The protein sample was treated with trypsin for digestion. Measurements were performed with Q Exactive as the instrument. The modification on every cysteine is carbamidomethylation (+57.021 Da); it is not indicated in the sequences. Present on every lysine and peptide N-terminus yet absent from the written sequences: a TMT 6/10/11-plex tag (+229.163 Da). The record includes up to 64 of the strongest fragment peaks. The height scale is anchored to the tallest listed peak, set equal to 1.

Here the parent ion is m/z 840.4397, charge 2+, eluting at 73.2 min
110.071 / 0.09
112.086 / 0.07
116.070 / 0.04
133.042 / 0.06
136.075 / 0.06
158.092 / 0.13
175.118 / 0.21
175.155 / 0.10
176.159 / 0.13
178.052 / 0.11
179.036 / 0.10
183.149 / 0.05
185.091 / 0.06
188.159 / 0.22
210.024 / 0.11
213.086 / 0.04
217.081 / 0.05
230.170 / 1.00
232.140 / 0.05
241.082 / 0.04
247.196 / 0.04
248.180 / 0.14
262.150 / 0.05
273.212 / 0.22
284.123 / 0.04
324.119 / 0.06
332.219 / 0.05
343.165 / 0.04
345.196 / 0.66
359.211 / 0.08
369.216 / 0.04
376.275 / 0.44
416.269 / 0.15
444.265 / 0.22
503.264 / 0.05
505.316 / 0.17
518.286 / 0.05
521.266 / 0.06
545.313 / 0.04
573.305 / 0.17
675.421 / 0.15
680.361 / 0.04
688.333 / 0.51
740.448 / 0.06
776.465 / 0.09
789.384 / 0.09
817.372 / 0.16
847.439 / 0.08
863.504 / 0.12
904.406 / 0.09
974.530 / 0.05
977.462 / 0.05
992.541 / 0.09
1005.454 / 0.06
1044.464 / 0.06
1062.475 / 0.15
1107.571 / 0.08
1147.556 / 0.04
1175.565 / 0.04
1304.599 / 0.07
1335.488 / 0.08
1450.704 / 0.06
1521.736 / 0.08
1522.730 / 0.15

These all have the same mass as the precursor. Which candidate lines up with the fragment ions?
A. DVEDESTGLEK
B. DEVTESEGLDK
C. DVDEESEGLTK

A, i.e. DVEDESTGLEK. Ion matches (b and y): 17 for A, 5 for B and 10 for C.

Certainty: high
Fragment matches: 217.08 is int ES, 230.17 is whole tag, 345.20 is b1, 376.28 is y1, 416.27 is a2, 444.27 is b2, 505.32 is y2, 545.31 is a3, 573.31 is b3, 675.42 is y4, 688.33 is b4, 776.47 is y5, 789.38 is a5, 817.37 is b5, 863.50 is y6, 904.41 is b6, 974.53 is y7-H2O, 977.46 is a7, 992.54 is y7, 1005.45 is b7, 1044.46 is b8-H2O, 1062.48 is b8, 1107.57 is y8, 1175.57 is b9, 1304.60 is b10